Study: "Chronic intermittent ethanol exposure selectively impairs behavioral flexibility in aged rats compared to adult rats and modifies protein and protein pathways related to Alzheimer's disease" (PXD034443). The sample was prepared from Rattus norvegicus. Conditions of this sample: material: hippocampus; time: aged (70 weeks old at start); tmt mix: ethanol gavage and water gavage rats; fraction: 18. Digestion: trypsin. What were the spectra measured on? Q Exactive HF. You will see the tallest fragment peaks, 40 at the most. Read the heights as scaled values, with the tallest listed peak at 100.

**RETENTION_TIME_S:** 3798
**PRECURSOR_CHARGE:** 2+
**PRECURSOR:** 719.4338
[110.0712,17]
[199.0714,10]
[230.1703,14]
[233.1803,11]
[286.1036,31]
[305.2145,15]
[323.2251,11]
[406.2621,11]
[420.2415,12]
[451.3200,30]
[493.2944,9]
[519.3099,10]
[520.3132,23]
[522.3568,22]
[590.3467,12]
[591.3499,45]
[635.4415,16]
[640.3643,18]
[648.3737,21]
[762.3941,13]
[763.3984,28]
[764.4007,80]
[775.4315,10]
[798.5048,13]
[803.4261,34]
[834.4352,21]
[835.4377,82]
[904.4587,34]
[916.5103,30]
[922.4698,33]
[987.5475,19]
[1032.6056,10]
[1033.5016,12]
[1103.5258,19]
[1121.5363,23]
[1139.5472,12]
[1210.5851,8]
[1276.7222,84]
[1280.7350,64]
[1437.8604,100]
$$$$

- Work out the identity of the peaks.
  m/z 305.2145: cleaved tag
m/z 406.2621: b1
m/z 451.3200: y1
m/z 493.2944: b2
m/z 522.3568: y2
m/z 635.4415: y3
m/z 640.3643: b3
m/z 775.4315: a4
m/z 798.5048: y4
m/z 803.4261: b4
m/z 916.5103: b5
m/z 987.5475: b6
m/z 1032.6056: y6
m/z 1437.8604: parent

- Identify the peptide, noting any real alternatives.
  [+304.2071]-TSFYLAK[+304.2071] 99%

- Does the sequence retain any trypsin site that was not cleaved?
  No missed cleavages.